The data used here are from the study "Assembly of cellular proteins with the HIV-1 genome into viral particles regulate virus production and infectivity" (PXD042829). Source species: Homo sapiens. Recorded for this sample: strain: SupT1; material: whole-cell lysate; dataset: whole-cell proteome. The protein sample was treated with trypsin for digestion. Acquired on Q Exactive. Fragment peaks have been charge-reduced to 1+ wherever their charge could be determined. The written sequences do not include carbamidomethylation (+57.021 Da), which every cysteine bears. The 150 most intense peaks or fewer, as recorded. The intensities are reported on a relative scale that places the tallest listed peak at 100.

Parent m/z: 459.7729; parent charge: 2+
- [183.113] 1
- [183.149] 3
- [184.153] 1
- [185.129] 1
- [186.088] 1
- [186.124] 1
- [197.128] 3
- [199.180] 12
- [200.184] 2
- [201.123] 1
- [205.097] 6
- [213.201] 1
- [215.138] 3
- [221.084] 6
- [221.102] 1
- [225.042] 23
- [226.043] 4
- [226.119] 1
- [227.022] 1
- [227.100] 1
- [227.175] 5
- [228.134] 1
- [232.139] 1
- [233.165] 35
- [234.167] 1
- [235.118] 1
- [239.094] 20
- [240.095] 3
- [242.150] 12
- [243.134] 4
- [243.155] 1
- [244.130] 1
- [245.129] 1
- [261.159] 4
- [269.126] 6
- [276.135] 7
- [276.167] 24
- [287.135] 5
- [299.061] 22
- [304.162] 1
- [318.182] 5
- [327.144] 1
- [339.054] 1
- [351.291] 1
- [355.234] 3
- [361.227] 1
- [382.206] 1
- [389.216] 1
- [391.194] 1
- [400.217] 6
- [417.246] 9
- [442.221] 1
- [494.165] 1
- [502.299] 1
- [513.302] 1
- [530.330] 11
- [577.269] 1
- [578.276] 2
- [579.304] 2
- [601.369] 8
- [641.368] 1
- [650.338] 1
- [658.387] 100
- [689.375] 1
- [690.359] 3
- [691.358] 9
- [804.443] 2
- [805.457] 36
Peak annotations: 304.162 = y2 | 417.246 = y3 | 530.330 = y4 | 601.369 = y5 | 658.387 = y6 | 805.457 = y7 | 261.159 = b2 | 318.182 = b3 | 389.216 = b4 | 502.299 = b5 | 287.135 = y2-NH3 | 400.217 = y3-NH3 | 513.302 = y4-NH3 | 641.368 = y6-NH3 | 233.165 = a2 | 361.227 = a4 | 185.129 = internal AL | 199.180 = internal LL-CO | 205.097 = internal FG | 215.138 = internal LE-CO | 227.175 = internal LL | 242.150 = internal GAL | 243.134 = internal LE | 276.135 = internal FGA | 355.234 = internal GALL | 200.184 = internal LL-CO iso1 | 234.167 = a2 iso1 | 243.155 = internal GAL iso1
Top candidate: LFGALLER
Assignment confidence: high
Modifications: none; Calculated mass: 917.5335 Da; Intensity explained: 65%; Bond coverage: 6 of 7; Protein: Nucleolar complex protein 4 homolog (NOC4L, Q9BVI4); Protein positions: 56-63; Protein's organism: Homo sapiens